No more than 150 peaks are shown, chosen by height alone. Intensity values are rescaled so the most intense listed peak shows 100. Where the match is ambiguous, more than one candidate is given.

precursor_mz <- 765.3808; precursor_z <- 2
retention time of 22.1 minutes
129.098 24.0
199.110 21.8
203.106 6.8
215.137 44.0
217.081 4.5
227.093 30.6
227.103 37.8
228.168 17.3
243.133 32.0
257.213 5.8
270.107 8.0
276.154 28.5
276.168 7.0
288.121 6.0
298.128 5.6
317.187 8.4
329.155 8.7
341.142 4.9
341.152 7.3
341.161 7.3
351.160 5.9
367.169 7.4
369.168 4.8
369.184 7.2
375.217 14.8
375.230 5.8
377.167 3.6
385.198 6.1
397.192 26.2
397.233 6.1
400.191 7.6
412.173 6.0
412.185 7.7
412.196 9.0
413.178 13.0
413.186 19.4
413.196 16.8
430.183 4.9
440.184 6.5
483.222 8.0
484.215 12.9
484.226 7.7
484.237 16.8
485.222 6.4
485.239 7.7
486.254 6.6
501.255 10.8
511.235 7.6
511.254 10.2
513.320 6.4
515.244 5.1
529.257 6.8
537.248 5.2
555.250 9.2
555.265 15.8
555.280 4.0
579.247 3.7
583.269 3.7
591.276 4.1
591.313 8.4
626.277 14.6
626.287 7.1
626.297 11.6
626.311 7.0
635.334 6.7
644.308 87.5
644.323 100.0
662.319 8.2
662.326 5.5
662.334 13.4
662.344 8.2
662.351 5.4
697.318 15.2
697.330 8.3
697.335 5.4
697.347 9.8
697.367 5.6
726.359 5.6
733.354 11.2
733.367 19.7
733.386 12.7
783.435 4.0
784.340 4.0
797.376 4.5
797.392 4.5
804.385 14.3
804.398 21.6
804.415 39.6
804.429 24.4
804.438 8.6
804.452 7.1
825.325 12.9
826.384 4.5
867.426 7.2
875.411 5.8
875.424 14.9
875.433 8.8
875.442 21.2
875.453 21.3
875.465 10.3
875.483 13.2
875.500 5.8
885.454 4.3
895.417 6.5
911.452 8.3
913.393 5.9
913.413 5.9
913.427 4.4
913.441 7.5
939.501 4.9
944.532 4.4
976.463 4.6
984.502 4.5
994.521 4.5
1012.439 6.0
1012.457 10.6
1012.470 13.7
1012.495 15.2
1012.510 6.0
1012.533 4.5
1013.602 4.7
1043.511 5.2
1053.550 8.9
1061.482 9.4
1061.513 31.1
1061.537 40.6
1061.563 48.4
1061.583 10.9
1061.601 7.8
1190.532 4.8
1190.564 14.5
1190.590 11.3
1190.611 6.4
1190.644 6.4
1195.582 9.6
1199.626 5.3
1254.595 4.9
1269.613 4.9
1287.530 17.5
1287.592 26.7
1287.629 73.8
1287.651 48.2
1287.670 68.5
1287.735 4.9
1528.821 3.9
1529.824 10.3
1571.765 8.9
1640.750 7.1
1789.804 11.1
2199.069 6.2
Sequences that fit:
1. LEPEWAAAASEVKE (secure)
PTMs: none | Precursor mass error: +4.0 ppm | Bonds covered: 10 of 13 | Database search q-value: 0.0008 | Taxon: Homo sapiens | Measured neutral mass: 1528.747 Da | Residues whose order the peaks leave open: L1-E2, S10-E11, K13-E14
Peak assignments: 644.323 = y6-H2O, 644.308 = y12++, 1287.629 = y12, 215.137 = a2, 1061.537 = y10, 804.415 = y8, 243.133 = b2, 276.154 = y2, 875.442 = y9, 733.367 = y7, 375.217 = y3, 1190.564 = y11, 662.334 = y6, 413.178 = PEW internal, 484.215 = PEWA internal, 555.250 = PEWAA internal, 329.155 = WAA internal, 591.313 = y5, 270.107 = ASE-H2O internal, 400.191 = WAAA internal, 626.287 = PEWAAA internal, 486.254 = y4-H2O, 485.222 = PEWA internal M+1, 288.121 = ASE internal, 726.359 = b6, 1043.511 = y10-H2O, 1269.613 = y12-H2O, 1254.595 = b12, 797.376 = b7

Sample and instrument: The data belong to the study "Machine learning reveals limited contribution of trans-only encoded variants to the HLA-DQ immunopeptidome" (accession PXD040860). Biological source: Homo sapiens. Experimental condition: run type: fraction series; strain: IHW09031; material: HLA-homozygous B lymphoblastoid cells; medium: RPMI with 15% fetal bovine serum and sodium pyruvate; extract: HLA-DQ-bound peptides (SPVL3 antibody affinity eluate); fraction: RP-HPLC fraction 21. Proteolytic digestion was not part of the sample preparation. Instrument = TripleTOF 5600.